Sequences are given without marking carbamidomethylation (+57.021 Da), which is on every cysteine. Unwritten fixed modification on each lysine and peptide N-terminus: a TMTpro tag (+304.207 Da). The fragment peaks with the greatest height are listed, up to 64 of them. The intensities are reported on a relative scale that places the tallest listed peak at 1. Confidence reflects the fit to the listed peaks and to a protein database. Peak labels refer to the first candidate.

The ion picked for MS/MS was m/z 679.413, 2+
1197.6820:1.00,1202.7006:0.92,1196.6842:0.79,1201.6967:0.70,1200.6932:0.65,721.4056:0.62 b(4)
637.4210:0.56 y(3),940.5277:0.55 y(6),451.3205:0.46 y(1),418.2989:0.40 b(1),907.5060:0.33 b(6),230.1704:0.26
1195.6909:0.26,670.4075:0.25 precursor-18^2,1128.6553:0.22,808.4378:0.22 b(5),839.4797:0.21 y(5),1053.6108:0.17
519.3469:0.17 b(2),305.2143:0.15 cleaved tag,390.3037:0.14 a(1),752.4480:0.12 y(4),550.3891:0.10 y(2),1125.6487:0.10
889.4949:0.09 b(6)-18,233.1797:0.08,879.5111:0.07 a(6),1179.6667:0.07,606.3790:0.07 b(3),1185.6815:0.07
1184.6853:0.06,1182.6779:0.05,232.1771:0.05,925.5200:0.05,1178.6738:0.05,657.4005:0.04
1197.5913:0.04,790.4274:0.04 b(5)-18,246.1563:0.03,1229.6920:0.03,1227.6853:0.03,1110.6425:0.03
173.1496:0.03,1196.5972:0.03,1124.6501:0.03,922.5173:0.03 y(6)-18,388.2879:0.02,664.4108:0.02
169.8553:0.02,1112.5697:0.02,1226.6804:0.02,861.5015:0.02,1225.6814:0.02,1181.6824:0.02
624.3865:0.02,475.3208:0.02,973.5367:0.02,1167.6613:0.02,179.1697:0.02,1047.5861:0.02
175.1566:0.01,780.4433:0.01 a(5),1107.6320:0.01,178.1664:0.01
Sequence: LTSDSVK, very high, 99%
Chemical formula: C47[13C]14H106N10[15N]4O19; Explained intensity: 43%; Backbone bonds with an ion: 6 of 6; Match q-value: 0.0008; Neutral mass: 1356.811 Da; Residues whose order the peaks leave open: none

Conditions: Source organism: Mus musculus. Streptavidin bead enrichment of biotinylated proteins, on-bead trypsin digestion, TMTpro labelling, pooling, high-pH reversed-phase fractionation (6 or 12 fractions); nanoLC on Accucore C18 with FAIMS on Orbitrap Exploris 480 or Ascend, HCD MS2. The sample: extract: streptavidin-enriched biotinylated proteins; fraction: fraction 8. Protein digestion was performed with trypsin. Peptides were fragmented with HCD.